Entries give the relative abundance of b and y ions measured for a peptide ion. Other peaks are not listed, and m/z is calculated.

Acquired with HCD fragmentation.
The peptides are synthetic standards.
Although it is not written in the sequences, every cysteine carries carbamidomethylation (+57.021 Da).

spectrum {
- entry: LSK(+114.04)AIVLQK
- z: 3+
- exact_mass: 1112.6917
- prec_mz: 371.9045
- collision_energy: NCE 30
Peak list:
  mz:147.113 ab:33.0 = y1
  mz:194.631 ab:3.0 = y3++
  mz:201.123 ab:19.0 = b2
  mz:244.166 ab:7.0 = y4++
  mz:257.653 ab:2.0 = b4++
  mz:275.171 ab:48.0 = y2
  mz:388.255 ab:100.0 = y3
  mz:443.261 ab:9.0 = b3
  mz:487.324 ab:95.0 = y4
  mz:500.811 ab:3.0 = y8++
  mz:514.298 ab:39.0 = b4
  mz:600.408 ab:21.0 = y5
  mz:627.382 ab:16.0 = b5
  mz:671.445 ab:34.0 = y6
  mz:726.451 ab:4.0 = b6
}

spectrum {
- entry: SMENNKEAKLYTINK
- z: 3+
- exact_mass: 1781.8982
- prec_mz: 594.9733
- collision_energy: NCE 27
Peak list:
  mz:147.113 ab:24.0 = y1
  mz:219.080 ab:27.0 = b2
  mz:261.156 ab:24.0 = y2
  mz:348.122 ab:8.0 = b3
  mz:374.240 ab:8.0 = y3
  mz:475.287 ab:20.0 = y4
  mz:516.743 ab:9.0 = b9++
  mz:573.285 ab:11.0 = b10++
  mz:638.351 ab:45.0 = y5
  mz:661.377 ab:12.0 = y11++
  mz:705.340 ab:6.0 = b12++
  mz:718.399 ab:31.0 = y12++
  mz:751.435 ab:36.0 = y6
  mz:782.920 ab:100.0 = y13++
  mz:848.440 ab:10.0 = y14++
  mz:1032.478 ab:4.0 = b9
}

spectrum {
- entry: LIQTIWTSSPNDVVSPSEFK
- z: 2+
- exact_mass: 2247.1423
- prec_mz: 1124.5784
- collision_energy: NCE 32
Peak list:
  mz:147.113 ab:3.0 = y1
  mz:227.175 ab:23.0 = b2
  mz:294.181 ab:19.0 = y2
  mz:355.234 ab:33.0 = b3
  mz:423.224 ab:5.0 = y3
  mz:456.282 ab:54.0 = b4
  mz:510.256 ab:6.0 = y4
  mz:569.366 ab:10.0 = b5
  mz:607.309 ab:100.0 = y5
  mz:694.341 ab:99.0 = y6
  mz:755.445 ab:10.0 = b6
  mz:793.409 ab:32.0 = y7
  mz:856.493 ab:5.0 = b7
  mz:892.477 ab:18.0 = y8
  mz:943.525 ab:1.0 = b8
  mz:1007.504 ab:7.0 = y9
  mz:1121.547 ab:3.0 = y10
  mz:1218.600 ab:55.0 = y11
  mz:1305.632 ab:28.0 = y12
  mz:1392.664 ab:32.0 = y13
  mz:1493.712 ab:35.0 = y14
  mz:1679.791 ab:47.0 = y15
  mz:1792.875 ab:5.0 = y16
  mz:1893.923 ab:3.0 = y17
}